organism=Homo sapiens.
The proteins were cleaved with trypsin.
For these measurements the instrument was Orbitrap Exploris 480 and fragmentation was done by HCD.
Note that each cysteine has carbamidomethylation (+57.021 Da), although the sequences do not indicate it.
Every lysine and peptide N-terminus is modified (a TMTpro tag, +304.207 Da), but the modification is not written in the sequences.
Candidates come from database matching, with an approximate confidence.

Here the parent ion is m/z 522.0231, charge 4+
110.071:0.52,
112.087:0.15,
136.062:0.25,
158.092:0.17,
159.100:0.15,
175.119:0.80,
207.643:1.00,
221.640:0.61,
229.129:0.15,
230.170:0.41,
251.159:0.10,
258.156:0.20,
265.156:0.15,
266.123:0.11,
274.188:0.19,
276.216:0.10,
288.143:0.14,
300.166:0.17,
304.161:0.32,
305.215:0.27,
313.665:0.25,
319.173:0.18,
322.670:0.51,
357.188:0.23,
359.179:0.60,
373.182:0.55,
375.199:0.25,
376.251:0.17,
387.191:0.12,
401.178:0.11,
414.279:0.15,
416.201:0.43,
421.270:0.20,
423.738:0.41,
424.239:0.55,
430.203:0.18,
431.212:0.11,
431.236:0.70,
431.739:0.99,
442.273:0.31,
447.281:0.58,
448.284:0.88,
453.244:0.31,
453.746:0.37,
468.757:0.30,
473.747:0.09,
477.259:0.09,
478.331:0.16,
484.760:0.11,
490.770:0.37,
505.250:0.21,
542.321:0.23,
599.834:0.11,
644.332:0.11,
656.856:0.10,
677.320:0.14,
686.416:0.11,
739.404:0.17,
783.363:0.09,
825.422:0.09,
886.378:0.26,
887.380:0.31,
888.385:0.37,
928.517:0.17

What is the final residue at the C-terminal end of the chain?
R, that is, arginine.

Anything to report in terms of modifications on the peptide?
No, none to report.

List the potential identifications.
HSDENDGGQPHKR
ID confidence: almost certain
Runners-up: nothing close

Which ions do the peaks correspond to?
110.07	immonium H
112.09	immonium R-NH3
158.09	y1-NH3
175.12	y1
221.64	b1^2+
265.16	b2^2+
305.22	intact tag
313.67	b3-H2O^2+
322.67	b3^2+
387.19	b4^2+
414.28	a1
421.27	y4^2+
442.27	b1
542.32	y7^2+
599.83	y8^2+
644.33	b3
656.86	y9^2+

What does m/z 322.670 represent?
mz=322.670; ion=b3^2+; description=the first 3 residues (HSD), charge 2+

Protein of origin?
Nuclear cap-binding protein subunit 1 (NCBP1, Q09161), residues 6 to 18.

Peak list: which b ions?
b1, b2, b3 and b4.

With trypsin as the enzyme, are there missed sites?
No cut occurred after K12, so the count is 1.